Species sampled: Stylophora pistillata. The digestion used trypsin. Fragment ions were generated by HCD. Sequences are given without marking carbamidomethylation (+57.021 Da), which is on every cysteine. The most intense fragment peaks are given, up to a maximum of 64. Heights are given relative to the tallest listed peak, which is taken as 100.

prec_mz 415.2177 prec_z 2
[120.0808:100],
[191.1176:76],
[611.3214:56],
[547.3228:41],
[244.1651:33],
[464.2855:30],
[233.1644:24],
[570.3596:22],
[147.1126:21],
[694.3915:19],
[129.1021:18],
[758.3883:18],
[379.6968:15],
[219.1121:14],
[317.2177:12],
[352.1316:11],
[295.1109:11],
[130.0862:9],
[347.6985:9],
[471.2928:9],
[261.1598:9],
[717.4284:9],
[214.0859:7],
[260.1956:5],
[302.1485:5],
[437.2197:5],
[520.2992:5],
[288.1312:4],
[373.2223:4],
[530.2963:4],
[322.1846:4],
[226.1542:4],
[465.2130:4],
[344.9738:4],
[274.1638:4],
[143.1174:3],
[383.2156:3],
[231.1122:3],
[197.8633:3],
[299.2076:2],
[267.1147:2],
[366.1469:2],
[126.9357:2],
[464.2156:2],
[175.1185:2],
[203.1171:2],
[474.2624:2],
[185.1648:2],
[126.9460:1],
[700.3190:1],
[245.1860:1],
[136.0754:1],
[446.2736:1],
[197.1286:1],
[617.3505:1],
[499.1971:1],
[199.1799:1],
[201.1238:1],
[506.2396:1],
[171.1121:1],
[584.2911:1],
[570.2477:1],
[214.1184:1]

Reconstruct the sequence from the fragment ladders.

Precursor record: m/z 415.2177 | charge 2+ | neutral mass 828.421 Da.

y ladder as read from the C-terminus, with water plus a proton (19.018) as the base:
y1 147.1126: +128.0948 = K
y2 260.1956: +113.0830 = L/I
y3 317.2177: +57.0221 = G
y4 464.2855: +147.0678 = F
y5 611.3214: +147.0359 = M(+15.99)
y6 758.3883: +147.0669 = F
From the final y ion to the whole peptide (MH+): 71.04 = A

b ions read from the N-terminal end; the starting point is a proton (1.007):
b2 219.1121: +218.1048 = a gap that may be A + F (this step gives no order)
b3 366.1469: +147.0348 = M(+15.99)

Calculated mass 828.420 Da; matched peptide AFM[Oxidation]FGIK. Telling L from I takes more than these masses.

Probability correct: 99%
Labelled peaks:
mz,ion
120.0808,immonium F
129.1021,y1-H2O
130.0862,y1-NH3
143.1174,GI-CO internal
147.1126,y1
171.1121,GI internal
191.1176,a2
219.1121,b2
260.1956,y2
267.1147,FM[Oxidation]-CO internal
295.1109,FM[Oxidation] internal
299.2076,y3-H2O
302.1485,b3-CH4SO
317.2177,y3
347.6985,y6-CH4SO++
352.1316,M[Oxidation]FG internal
366.1469,b3
379.6968,y6++
383.2156,parent-CH4SO++
446.2736,y4-H2O
464.2855,y4
465.2130,M[Oxidation]FGI internal
499.1971,FM[Oxidation]FG internal
506.2396,b5-CH4SO
547.3228,y5-CH4SO
611.3214,y5
694.3915,y6-CH4SO
758.3883,y6